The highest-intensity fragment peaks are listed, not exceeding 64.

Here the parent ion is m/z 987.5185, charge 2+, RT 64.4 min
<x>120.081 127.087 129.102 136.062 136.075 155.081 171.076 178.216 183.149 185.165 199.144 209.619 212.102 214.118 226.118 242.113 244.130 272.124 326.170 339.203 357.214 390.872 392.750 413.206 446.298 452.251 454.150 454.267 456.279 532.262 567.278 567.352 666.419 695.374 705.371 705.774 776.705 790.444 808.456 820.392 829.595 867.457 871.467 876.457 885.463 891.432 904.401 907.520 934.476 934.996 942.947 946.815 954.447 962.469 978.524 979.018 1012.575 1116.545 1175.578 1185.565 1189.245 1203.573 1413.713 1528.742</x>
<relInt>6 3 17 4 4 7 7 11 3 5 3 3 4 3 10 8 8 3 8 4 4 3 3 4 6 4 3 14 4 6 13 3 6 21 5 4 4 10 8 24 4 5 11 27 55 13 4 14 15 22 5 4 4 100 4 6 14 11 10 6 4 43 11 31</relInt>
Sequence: SFRVSQDAAPGSPLDKLVS
Certainty: almost certain
Calculated mass: 1973.0218 Da
Error: +0.3 ppm
Bonds covered: 10 of 18
Protein: Hydroxymethylglutaryl-CoA synthase, mitochondrial (HMGCS2, P54868)
Observed mass: 1973.022 Da
Stretches of unproven order: S1-Q6, P10-G11, P13-L14, K16-L17
Peak annotations:
446.298  y4
1012.575  y10
705.371  b6
820.392  b7
891.432  b8
962.469  b9
1116.545  b11
1203.573  b12
1413.713  b14
1528.742  b15
885.463  b17++
934.996  b18++
1185.565  b12-H2O
876.457  b17-H2O++
934.476  a9
1175.578  a12
127.087  int. PG-CO
155.081  int. PG
226.118  int. APG
242.113  int. PGS
244.130  int. DK
326.170  int. PLD
357.214  int. LDK
413.206  int. SPLD
452.251  int. PGSPL
454.267  int. PLDK
456.279  int. DKLV
567.278  int. PGSPLD
567.352  int. PLDKL
666.419  int. PLDKLV
120.081  immonium F

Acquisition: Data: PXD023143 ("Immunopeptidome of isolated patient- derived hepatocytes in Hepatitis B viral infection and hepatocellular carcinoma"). Source species: Homo sapiens. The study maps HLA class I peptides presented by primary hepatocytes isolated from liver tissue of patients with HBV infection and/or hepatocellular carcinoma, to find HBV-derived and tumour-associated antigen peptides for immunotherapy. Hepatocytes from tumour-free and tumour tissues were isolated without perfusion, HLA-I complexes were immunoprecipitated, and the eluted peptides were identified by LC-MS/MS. Sample conditions: extract: HLA-I bound peptides (immunoprecipitation). Digestion enzyme: none used. MS2 spectra: HCD, acquired on Orbitrap Fusion Lumos.